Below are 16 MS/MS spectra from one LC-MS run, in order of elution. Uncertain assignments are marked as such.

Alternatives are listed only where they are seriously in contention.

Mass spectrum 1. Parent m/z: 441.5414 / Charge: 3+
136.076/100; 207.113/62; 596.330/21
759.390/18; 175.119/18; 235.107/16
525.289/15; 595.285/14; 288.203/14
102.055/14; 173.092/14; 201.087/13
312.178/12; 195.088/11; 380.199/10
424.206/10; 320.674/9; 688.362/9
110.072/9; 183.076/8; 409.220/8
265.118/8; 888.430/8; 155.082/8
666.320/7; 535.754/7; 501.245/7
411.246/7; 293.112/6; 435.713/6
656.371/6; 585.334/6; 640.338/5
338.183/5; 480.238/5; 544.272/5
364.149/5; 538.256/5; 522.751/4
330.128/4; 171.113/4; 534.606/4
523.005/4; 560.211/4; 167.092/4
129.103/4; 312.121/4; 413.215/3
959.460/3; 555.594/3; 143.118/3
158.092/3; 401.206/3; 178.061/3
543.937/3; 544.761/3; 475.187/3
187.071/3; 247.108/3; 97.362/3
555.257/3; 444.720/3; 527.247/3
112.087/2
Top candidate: AYEAEYANVHR (0.99)
Stretches of unproven order: A1-Y2
Identified fragments: 175.119 = y1, 312.178 = y2, 411.246 = y3, 525.289 = y4, 596.330 = y5, 759.390 = y6, 380.199 = y6²⁺, 888.430 = y7, 444.720 = y7²⁺, 959.460 = y8, 480.238 = y8²⁺, 544.761 = y9²⁺, 235.107 = b2, 364.149 = b3, 158.092 = y1-NH3, 435.713 = y7-H2O²⁺, 535.754 = y9-H2O²⁺, 207.113 = a2, 173.092 = EA-CO internal, 183.076 = EA-H2O internal, 201.087 = EA internal, 265.118 = YE-CO internal, 293.112 = YE internal, 312.121 = EAE-H2O internal, 330.128 = EAE internal, 102.055 = imm(E), 110.072 = imm(H), 112.087 = imm(R-NH3), 136.076 = imm(Y)

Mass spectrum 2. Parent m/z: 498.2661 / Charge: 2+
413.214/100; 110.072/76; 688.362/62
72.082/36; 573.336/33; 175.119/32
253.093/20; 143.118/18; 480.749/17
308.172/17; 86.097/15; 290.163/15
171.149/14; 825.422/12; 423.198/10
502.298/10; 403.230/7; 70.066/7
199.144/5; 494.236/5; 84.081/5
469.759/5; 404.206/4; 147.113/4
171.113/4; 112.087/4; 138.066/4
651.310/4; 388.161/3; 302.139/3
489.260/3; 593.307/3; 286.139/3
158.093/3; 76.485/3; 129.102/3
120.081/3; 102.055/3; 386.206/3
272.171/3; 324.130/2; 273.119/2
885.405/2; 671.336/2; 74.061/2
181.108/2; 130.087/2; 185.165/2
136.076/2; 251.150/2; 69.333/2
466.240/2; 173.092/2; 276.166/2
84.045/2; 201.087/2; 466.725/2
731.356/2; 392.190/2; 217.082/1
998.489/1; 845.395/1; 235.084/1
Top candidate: GLHDAVIDR (0.99)
Stretches of unproven order: I7-D8
Identified fragments: 175.119 = y1, 403.230 = y3, 502.298 = y4, 573.336 = y5, 688.362 = y6, 825.422 = y7, 413.214 = y7²⁺, 469.759 = y8²⁺, 171.113 = b2, 308.172 = b3, 423.198 = b4, 494.236 = b5, 593.307 = b6, 158.093 = y1-NH3, 273.119 = y2-NH3, 386.206 = y3-NH3, 671.336 = y6-NH3, 404.206 = y7-H2O²⁺, 290.163 = b3-H2O, 143.118 = a2, 466.240 = a5, 489.260 = parent-H2O²⁺, 251.150 = LH internal, 253.093 = HD internal, 286.139 = DAV internal, 324.130 = HDA internal, 72.082 = imm(V), 86.097 = imm(L/I), 110.072 = imm(H), 112.087 = imm(R-NH3)

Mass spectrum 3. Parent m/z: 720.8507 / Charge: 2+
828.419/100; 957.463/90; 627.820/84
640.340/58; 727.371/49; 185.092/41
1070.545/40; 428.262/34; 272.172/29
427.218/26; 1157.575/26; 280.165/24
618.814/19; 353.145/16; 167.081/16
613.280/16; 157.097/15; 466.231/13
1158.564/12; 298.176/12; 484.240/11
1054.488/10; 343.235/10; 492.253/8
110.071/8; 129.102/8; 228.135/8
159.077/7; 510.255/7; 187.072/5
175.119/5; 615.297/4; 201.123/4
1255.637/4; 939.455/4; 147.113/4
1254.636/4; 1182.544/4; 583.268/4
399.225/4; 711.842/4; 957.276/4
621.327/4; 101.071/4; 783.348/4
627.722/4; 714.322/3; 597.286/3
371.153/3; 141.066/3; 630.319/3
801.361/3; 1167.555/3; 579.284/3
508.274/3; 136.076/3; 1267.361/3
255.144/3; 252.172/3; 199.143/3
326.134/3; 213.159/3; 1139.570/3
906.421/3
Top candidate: ADPSLETSPDGVPR (0.99)
Stretches of unproven order: A1-D2, P9-D10, G11-V12
Identified fragments: 175.119 = y1, 272.172 = y2, 428.262 = y4, 640.340 = y6, 727.371 = y7, 828.419 = y8, 957.463 = y9, 1070.545 = y10, 1157.575 = y11, 1254.636 = y12, 627.820 = y12²⁺, 187.072 = b2, 371.153 = b4, 484.240 = b5, 613.280 = b6, 714.322 = b7, 801.361 = b8, 255.144 = y2-NH3, 939.455 = y9-H2O, 1139.570 = y11-H2O, 618.814 = y12-H2O²⁺, 353.145 = b4-H2O, 466.231 = b5-H2O, 783.348 = b8-H2O, 159.077 = a2, 711.842 = parent-H2O²⁺, 129.102 = GV-CO internal, 157.097 = GV internal, 167.081 = PS-H2O internal, 185.092 = PS internal, 201.123 = SL internal, 280.165 = PSL-H2O internal, 298.176 = PSL internal, 427.218 = PSLE internal, 615.297 = PSLETS internal, 1255.637 = y12 13C

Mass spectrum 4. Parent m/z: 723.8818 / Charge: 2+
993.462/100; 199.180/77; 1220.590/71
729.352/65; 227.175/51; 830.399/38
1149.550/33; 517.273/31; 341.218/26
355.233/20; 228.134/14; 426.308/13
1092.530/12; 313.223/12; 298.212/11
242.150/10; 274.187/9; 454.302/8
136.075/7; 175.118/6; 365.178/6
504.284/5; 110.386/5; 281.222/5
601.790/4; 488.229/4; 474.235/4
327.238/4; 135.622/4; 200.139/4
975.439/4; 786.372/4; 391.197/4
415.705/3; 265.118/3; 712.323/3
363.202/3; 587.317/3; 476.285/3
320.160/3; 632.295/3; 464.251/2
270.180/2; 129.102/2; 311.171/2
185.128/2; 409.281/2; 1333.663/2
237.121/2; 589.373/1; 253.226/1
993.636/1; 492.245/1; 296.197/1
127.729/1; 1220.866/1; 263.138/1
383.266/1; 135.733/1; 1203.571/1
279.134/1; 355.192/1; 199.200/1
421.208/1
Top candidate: IIAGVYTPDGGEVR (0.99)
Stretches of unproven order: G10-E12
Identified fragments: 175.118 = y1, 274.187 = y2, 517.273 = y5, 632.295 = y6, 729.352 = y7, 365.178 = y7²⁺, 830.399 = y8, 415.705 = y8²⁺, 993.462 = y9, 1092.530 = y10, 1149.550 = y11, 1220.590 = y12, 1333.663 = y13, 227.175 = b2, 298.212 = b3, 355.233 = b4, 454.302 = b5, 712.323 = y7-NH3, 488.229 = y9-H2O²⁺, 1203.571 = y12-NH3, 601.790 = y12-H2O²⁺, 199.180 = a2, 327.238 = a4, 426.308 = a5, 185.128 = IA internal, 228.134 = AGV internal, 237.121 = YT-CO internal, 242.150 = IAG internal, 263.138 = VY internal, 265.118 = YT internal, 320.160 = GVY internal, 341.218 = IAGV internal, 391.197 = AGVY internal, 421.208 = GVYT internal, 136.075 = imm(Y)

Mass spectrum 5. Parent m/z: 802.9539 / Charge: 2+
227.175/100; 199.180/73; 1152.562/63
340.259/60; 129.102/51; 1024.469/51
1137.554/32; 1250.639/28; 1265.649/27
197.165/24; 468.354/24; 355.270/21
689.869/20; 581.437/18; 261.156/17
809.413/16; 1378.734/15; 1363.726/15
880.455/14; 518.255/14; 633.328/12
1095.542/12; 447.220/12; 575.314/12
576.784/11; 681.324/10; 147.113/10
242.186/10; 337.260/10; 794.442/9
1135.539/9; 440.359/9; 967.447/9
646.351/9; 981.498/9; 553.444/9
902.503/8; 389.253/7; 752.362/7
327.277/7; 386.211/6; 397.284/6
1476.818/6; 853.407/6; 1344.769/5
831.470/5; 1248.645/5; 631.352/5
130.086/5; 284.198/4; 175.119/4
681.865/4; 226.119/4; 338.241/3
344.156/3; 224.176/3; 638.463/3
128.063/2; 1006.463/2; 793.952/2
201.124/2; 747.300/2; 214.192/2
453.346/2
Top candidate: unknown
Seems to contain ions of: LILIGNTAYAGENKK (2+), giving 147.113 = y1, 227.175 = b2, 340.259 = b3, 389.253 = y3, 453.346 = b4, 575.314 = y5, 646.351 = y6, 809.413 = y7, 880.455 = y8, 981.498 = y9, 1095.542 = y10, 1152.562 = y11, 1265.649 = y12, 1378.734 = y13

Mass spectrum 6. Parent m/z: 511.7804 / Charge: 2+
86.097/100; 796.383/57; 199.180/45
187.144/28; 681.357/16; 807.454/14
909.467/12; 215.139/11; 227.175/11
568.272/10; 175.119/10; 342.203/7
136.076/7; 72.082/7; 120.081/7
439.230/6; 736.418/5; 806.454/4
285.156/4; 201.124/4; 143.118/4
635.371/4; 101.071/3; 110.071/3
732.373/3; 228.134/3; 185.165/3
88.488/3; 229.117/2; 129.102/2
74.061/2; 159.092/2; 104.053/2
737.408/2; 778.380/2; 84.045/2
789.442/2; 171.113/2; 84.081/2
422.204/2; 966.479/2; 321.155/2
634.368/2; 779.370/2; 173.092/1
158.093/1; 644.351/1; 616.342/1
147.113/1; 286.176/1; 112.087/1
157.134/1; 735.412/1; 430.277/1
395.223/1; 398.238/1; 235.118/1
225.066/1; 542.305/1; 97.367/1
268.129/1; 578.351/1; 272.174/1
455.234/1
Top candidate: LLDLETYR (0.99)
Stretches of unproven order: T6-Y7
Identified fragments: 175.119 = y1, 439.230 = y3, 568.272 = y4, 681.357 = y5, 796.383 = y6, 909.467 = y7, 455.234 = y7²⁺, 227.175 = b2, 342.203 = b3, 158.093 = y1-NH3, 321.155 = y2-NH3, 422.204 = y3-NH3, 778.380 = y6-H2O, 199.180 = a2, 201.124 = LD-CO internal, 229.117 = LD internal, 74.061 = imm(T), 84.045 = imm(E-H2O), 86.097 = imm(L/I), 112.087 = imm(R-NH3), 136.076 = imm(Y)
Apparently also in the isolation window: TLATGFALAR (2+), giving 215.139 = b2, 286.176 = b3, 430.277 = y4, 634.368 = y6, 735.412 = y7, 806.454 = y8

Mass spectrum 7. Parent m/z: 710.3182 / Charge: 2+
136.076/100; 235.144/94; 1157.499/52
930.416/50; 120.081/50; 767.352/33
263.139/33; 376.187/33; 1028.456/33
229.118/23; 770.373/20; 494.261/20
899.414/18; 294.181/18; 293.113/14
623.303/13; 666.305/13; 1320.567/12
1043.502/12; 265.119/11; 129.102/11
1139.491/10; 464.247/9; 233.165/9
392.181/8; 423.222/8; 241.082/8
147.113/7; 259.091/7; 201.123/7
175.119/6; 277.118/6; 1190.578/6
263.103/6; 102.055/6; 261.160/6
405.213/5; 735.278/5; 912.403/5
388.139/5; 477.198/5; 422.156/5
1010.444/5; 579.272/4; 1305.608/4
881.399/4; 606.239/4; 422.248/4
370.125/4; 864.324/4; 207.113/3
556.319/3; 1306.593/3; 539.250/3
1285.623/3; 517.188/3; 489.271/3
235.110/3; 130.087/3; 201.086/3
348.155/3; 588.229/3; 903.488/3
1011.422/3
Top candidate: VYEEEFEAEFK (0.99)
Stretches of unproven order: none
Identified fragments: 147.113 = y1, 294.181 = y2, 423.222 = y3, 494.261 = y4, 623.303 = y5, 770.373 = y6, 899.414 = y7, 1028.456 = y8, 1157.499 = y9, 1320.567 = y10, 263.139 = b2, 392.181 = b3, 129.102 = y1-H2O, 130.087 = y1-NH3, 405.213 = y3-H2O, 881.399 = y7-H2O, 1010.444 = y8-H2O, 1011.422 = y8-NH3, 1139.491 = y9-H2O, 235.144 = a2, 201.086 = EA internal, 241.082 = EE-H2O internal, 259.091 = EE internal, 265.119 = YE-CO internal, 277.118 = EF internal, 293.113 = YE internal, 348.155 = FEA internal, 422.156 = YEE internal, 477.198 = EFEA internal, 102.055 = imm(E), 120.081 = imm(F), 136.076 = imm(Y)

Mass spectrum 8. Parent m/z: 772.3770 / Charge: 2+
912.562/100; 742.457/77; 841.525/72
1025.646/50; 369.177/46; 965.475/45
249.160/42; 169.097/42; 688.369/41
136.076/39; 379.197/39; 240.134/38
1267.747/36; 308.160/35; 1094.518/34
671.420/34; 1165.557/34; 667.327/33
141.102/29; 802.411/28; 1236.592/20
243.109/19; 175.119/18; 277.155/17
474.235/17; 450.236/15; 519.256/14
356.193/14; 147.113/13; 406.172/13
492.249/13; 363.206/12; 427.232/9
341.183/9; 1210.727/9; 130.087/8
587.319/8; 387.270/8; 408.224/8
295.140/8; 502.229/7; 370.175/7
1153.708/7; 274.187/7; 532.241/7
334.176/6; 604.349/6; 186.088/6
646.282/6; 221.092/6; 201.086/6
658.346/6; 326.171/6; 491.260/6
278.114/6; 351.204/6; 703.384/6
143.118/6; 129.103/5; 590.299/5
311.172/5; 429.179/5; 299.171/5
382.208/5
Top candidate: [-17.0265]-QVPAAEYNPVECIK (0.90)
Identified fragments: 147.113 = y1, 363.206 = y3, 492.249 = y4, 688.369 = y6, 802.411 = y7, 965.475 = y8, 1094.518 = y9, 1165.557 = y10, 1236.592 = y11, 667.327 = y12²⁺, 308.160 = b3, 379.197 = b4, 450.236 = b5, 129.103 = y1-H2O, 130.087 = y1-NH3, 474.235 = y4-H2O, 351.204 = a4, 240.134 = PAA internal, 311.172 = NPV internal, 326.171 = PVE internal, 369.177 = PAAE internal, 429.179 = PVEC internal, 532.241 = PAAEY internal, 646.282 = PAAEYN internal, 136.076 = imm(Y)
Apparently also in the isolation window: LYGGQLAVAGNIIVR (2+), giving 175.119 = y1, 274.187 = y2, 277.155 = b2, 334.176 = b3, 387.270 = y3, 519.256 = b5, 671.420 = y6, 742.457 = y7, 841.525 = y8, 912.562 = y9, 1025.646 = y10, 1153.708 = y11, 1210.727 = y12, 1267.747 = y13

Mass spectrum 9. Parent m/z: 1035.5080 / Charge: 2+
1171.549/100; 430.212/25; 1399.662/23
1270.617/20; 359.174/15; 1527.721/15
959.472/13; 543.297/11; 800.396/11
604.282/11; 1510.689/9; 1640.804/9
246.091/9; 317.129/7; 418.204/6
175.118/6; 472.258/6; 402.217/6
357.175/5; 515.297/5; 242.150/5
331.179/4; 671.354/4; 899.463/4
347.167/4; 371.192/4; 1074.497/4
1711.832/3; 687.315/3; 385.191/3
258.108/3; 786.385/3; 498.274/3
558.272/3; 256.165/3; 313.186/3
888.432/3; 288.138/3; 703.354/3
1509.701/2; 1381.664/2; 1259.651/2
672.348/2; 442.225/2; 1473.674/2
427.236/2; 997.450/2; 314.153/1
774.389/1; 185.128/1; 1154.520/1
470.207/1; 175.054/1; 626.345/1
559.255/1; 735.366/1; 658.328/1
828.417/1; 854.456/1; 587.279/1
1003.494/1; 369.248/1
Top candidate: ACALALQEVPDANAVWAGDR (0.90)
Identified fragments: 175.118 = y1, 347.167 = y3, 418.204 = y4, 604.282 = y5, 703.354 = y6, 774.389 = y7, 888.432 = y8, 959.472 = y9, 1074.497 = y10, 1171.549 = y11, 1270.617 = y12, 1399.662 = y13, 1527.721 = y14, 1640.804 = y15, 1711.832 = y16, 175.054 = b2, 246.091 = b3, 359.174 = b4, 430.212 = b5, 543.297 = b6, 671.354 = b7, 800.396 = b8, 899.463 = b9, 1154.520 = y11-NH3, 1509.701 = y14-H2O, 1510.689 = y14-NH3, 331.179 = a4, 402.217 = a5, 515.297 = a6, 185.128 = AL internal, 242.150 = LQ internal, 256.165 = ALA internal, 258.108 = QE internal, 288.138 = CAL internal, 313.186 = ALQ internal, 357.175 = QEV internal, 369.248 = ALAL internal, 371.192 = LQE internal

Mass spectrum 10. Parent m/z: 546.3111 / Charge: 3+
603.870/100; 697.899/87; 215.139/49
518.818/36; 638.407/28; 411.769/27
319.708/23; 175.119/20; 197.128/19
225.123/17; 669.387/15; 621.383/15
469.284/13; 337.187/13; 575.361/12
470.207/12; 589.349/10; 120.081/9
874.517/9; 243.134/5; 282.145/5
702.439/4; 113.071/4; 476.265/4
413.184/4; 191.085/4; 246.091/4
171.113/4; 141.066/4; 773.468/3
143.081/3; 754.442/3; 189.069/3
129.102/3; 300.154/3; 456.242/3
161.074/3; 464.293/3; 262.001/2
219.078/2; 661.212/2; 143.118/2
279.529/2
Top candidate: ELGMGLVDAIPPLRR (0.99)
Stretches of unproven order: A9-I10, P11-R14
Identified fragments: 175.119 = y1, 638.407 = y5, 319.708 = y5²⁺, 411.769 = y7²⁺, 469.284 = y8²⁺, 518.818 = y9²⁺, 575.361 = y10²⁺, 603.870 = y11²⁺, 669.387 = y12²⁺, 697.899 = y13²⁺, 754.442 = y14²⁺, 243.134 = b2, 300.154 = b3, 621.383 = y5-NH3, 225.123 = b2-H2O, 282.145 = b3-H2O, 413.184 = b4-H2O, 470.207 = b5-H2O, 215.139 = a2, 143.118 = LG-CO internal, 161.074 = GM-CO internal, 171.113 = LG internal, 189.069 = GM internal, 246.091 = GMG internal
Apparently also in the isolation window: SMTALIGLMR (2+), giving 219.078 = b2, 476.265 = y4, 589.349 = y5, 773.468 = y7, 874.517 = y8

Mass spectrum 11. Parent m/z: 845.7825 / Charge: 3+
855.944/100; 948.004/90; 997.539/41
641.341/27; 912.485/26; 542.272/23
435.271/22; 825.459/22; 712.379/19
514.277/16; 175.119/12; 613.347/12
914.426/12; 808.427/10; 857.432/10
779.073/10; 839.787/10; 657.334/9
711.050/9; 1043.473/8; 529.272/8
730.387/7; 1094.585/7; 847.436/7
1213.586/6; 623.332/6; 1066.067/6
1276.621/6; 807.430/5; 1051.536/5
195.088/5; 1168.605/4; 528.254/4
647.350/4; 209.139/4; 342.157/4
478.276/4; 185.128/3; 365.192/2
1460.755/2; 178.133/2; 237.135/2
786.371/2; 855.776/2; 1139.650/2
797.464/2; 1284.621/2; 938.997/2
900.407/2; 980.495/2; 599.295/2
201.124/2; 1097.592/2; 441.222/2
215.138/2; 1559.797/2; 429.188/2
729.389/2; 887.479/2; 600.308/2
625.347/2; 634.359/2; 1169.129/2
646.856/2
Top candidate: LSFGHVALPGTYSTSITRPDLFR (0.99)
Stretches of unproven order: L1-S2, P9-Y12, S13-R18, P19-D20, L21-F22
Identified fragments: 175.119 = y1, 435.271 = y3, 647.350 = y5, 646.856 = y11²⁺, 855.944 = y15²⁺, 912.485 = y16²⁺, 948.004 = y17²⁺, 997.539 = y18²⁺, 1066.067 = y19²⁺, 1094.585 = y20²⁺, 779.073 = y21³⁺, 201.124 = b2, 542.272 = b5, 641.341 = b6, 712.379 = b7, 825.459 = b8, 887.479 = y7-NH3, 847.436 = y15-NH3²⁺, 938.997 = y17-H2O²⁺, 623.332 = b6-H2O, 514.277 = a5, 613.347 = a6, 797.464 = a8, 839.787 = parent-H2O³⁺, 185.128 = AL internal, 195.088 = GH internal, 209.139 = HV-CO internal, 215.138 = IT internal, 237.135 = HV internal, 342.157 = FGH internal, 365.192 = GHVA internal, 429.188 = SFGH internal, 441.222 = FGHV internal

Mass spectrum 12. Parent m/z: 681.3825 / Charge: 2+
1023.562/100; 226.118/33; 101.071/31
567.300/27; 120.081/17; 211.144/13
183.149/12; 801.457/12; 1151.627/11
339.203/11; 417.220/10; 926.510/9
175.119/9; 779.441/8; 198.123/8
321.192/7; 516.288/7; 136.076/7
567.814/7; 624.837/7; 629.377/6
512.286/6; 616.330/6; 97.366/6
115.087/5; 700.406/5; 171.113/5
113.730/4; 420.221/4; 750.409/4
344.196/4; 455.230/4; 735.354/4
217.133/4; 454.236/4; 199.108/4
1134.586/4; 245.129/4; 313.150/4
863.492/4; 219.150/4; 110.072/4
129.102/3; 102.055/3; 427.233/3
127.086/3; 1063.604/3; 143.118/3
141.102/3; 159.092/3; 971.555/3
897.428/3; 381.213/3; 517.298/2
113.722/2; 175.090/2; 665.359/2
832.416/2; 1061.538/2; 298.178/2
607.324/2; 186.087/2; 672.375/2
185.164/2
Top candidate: LPQPFVIFTSGR (0.99)
Stretches of unproven order: V6-F8, T9-G11
Identified fragments: 175.119 = y1, 420.221 = y4, 779.441 = y7, 926.510 = y8, 1023.562 = y9, 512.286 = y9²⁺, 1151.627 = y10, 624.837 = y11²⁺, 211.144 = b2, 339.203 = b3, 1134.586 = y10-NH3, 616.330 = y11-NH3²⁺, 321.192 = b3-H2O, 183.149 = a2, 672.375 = parent-H2O²⁺, 198.123 = PQ-CO internal, 217.133 = PF-CO internal, 226.118 = PQ internal, 245.129 = PF internal, 344.196 = PFV internal, 101.071 = imm(Q), 120.081 = imm(F)

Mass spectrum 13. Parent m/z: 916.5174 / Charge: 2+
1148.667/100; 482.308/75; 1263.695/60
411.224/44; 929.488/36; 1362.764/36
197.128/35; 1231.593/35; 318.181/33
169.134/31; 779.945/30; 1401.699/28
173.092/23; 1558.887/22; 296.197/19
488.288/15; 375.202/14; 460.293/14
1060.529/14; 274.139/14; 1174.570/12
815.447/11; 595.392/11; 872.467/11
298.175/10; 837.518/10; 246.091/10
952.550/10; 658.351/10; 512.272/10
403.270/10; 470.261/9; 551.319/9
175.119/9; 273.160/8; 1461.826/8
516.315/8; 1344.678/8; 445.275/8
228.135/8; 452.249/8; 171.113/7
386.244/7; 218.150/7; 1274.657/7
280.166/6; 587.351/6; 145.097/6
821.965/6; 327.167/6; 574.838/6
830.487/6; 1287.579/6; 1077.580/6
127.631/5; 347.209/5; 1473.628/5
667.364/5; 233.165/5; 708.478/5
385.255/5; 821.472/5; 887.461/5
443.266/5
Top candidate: TATPVVDPVDEILPPLR (0.90)
Stretches of unproven order: T1-A2, P8-V9, P15-L16
Identified fragments: 175.119 = y1, 385.255 = y3, 482.308 = y4, 595.392 = y5, 708.478 = y6, 837.518 = y7, 952.550 = y8, 1148.667 = y10, 574.838 = y10²⁺, 1263.695 = y11, 1362.764 = y12, 1461.826 = y13, 1558.887 = y14, 779.945 = y14²⁺, 173.092 = b2, 274.139 = b3, 470.261 = b5, 821.472 = y15-H2O²⁺, 452.249 = b5-H2O, 551.319 = b6-H2O, 145.097 = a2, 169.134 = PV-CO internal, 197.128 = PV internal, 280.166 = TPV-H2O internal, 296.197 = PVV internal, 298.175 = TPV internal, 411.224 = PVVD internal, 667.364 = PVDEIL internal
Apparently also in the isolation window: IGFIGLGNMGGPMAANLAK (2+), giving 171.113 = b2, 218.150 = y2, 318.181 = b3, 445.275 = y4, 488.288 = b5, 516.315 = y5, 587.351 = y6, 815.447 = y8, 872.467 = y9, 929.488 = y10, 1060.529 = y11, 1174.570 = y12, 1231.593 = y13, 1344.678 = y14, 1401.699 = y15

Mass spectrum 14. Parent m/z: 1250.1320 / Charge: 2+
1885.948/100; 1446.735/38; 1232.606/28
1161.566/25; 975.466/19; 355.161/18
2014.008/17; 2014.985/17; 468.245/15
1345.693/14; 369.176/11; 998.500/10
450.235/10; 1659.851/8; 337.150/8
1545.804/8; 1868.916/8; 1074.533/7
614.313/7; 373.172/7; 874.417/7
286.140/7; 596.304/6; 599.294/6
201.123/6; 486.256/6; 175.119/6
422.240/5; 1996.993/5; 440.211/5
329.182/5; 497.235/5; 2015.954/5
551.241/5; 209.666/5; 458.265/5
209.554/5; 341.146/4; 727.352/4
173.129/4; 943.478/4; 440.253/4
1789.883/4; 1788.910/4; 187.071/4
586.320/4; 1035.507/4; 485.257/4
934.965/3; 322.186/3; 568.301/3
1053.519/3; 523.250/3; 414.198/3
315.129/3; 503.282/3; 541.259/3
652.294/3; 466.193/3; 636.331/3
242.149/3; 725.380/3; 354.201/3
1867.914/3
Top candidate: EGVSIQPENVTLASVTFQNYFR (0.99)
Stretches of unproven order: E1-G2, P7-E8, N19-Y20
Identified fragments: 175.119 = y1, 322.186 = y2, 599.294 = y4, 727.352 = y5, 874.417 = y6, 975.466 = y7, 1074.533 = y8, 1161.566 = y9, 1232.606 = y10, 1345.693 = y11, 1446.735 = y12, 1545.804 = y13, 1659.851 = y14, 1885.948 = y16, 943.478 = y16²⁺, 2014.008 = y17, 187.071 = b2, 286.140 = b3, 373.172 = b4, 486.256 = b5, 614.313 = b6, 1053.519 = b10, 1867.914 = y16-H2O, 1868.916 = y16-NH3, 934.965 = y16-NH3²⁺, 998.500 = y17-H2O²⁺, 355.161 = b4-H2O, 468.245 = b5-H2O, 596.304 = b6-H2O, 1035.507 = b10-H2O, 1996.993 = b19-H2O, 586.320 = a6, 173.129 = SI-CO internal, 201.123 = SI internal, 242.149 = IQ internal, 329.182 = SIQ internal, 341.146 = PEN internal, 440.211 = PENV internal, 541.259 = PENVT internal

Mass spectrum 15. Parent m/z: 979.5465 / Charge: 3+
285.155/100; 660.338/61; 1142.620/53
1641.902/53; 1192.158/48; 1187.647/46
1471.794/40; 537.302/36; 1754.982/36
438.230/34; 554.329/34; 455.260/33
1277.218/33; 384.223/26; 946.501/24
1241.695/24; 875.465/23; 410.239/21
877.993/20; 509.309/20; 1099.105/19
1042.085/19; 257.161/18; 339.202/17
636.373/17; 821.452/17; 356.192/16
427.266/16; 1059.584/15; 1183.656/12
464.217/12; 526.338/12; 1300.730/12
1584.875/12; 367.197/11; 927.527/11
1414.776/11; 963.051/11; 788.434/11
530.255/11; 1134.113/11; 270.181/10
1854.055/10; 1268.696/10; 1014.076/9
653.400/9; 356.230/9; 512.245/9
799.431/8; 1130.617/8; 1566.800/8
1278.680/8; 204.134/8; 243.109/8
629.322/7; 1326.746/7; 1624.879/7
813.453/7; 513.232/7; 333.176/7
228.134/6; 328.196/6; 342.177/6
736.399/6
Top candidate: GNLVAVVSNGTAVLGLGNIGALASKPVMEGK (0.99)
Stretches of unproven order: G1-L3, G10-T11, P26-V27, G30-K31
Identified fragments: 204.134 = y2, 333.176 = y3, 464.217 = y4, 660.338 = y6, 788.434 = y7, 875.465 = y8, 946.501 = y9, 1059.584 = y10, 1130.617 = y11, 1187.647 = y12, 1300.730 = y13, 1414.776 = y14, 1471.794 = y15, 736.399 = y15²⁺, 1584.875 = y16, 1641.902 = y17, 821.452 = y17²⁺, 1754.982 = y18, 877.993 = y18²⁺, 1854.055 = y19, 927.527 = y19²⁺, 963.051 = y20²⁺, 1042.085 = y22²⁺, 1099.105 = y23²⁺, 1142.620 = y24²⁺, 1192.158 = y25²⁺, 1241.695 = y26²⁺, 1277.218 = y27²⁺, 1326.746 = y28²⁺, 285.155 = b3, 384.223 = b4, 455.260 = b5, 554.329 = b6, 653.400 = b7, 1624.879 = y17-NH3, 1134.113 = y24-NH3²⁺, 1268.696 = y27-NH3²⁺, 367.197 = b4-NH3, 537.302 = b6-NH3, 636.373 = b7-NH3, 257.161 = a3, 356.230 = a4, 427.266 = a5, 526.338 = a6, 228.134 = NL internal, 270.181 = VAV internal, 342.177 = GLGN internal, 356.192 = NIGA internal

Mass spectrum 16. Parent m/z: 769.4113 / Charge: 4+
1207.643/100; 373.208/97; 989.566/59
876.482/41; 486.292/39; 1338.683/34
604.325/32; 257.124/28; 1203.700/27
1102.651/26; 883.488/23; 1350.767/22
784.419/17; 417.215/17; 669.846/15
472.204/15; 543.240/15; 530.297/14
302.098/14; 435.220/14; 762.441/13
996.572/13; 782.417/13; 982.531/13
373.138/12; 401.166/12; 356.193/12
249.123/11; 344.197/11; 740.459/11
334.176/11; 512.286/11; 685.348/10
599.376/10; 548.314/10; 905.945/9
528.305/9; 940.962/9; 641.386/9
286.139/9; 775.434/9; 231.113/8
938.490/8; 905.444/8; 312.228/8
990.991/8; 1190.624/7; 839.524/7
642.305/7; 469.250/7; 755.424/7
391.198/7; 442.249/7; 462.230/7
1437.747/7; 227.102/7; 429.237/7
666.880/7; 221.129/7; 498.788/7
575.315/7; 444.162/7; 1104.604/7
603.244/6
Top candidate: GAQVTDIVVLVVAADDAVMPQTVEAINHAK (0.90)
Stretches of unproven order: G1-Q3, T5-I7, A14-A17, P20-Q21, T22-V23, E24-I26, N27-K30
Identified fragments: 469.250 = y4, 782.417 = y7, 982.531 = y9, 1207.643 = y11, 604.325 = y11²⁺, 1338.683 = y12, 669.846 = y12²⁺, 1437.747 = y13, 905.444 = y17²⁺, 940.962 = y18²⁺, 257.124 = b3, 356.193 = b4, 685.348 = b7, 784.419 = b8, 883.488 = b9, 996.572 = b10, 1190.624 = y11-NH3, 286.139 = DAV internal, 302.098 = ADD internal, 312.228 = IVV internal, 373.138 = AADD internal, 401.166 = DDAV internal, 429.237 = VTDI internal, 905.945 = y17²⁺ 13C
Apparently also in the isolation window: SVFTLLNYILPEK (2+), giving 334.176 = b3, 373.208 = y3, 486.292 = y4, 599.376 = y5, 762.441 = y6, 775.434 = b7, 876.482 = y7, 989.566 = y8, 1102.651 = y9, 1203.700 = y10, 1350.767 = y11

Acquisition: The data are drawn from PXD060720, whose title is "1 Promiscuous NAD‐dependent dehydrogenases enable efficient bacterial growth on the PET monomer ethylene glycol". The sample derives from Paracoccus denitrificans SD1. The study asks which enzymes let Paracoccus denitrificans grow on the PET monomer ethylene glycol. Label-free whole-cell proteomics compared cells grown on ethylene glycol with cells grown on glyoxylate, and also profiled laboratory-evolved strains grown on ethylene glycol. The protease used was trypsin. Run on Orbitrap Exploris 480, fragmented with HCD.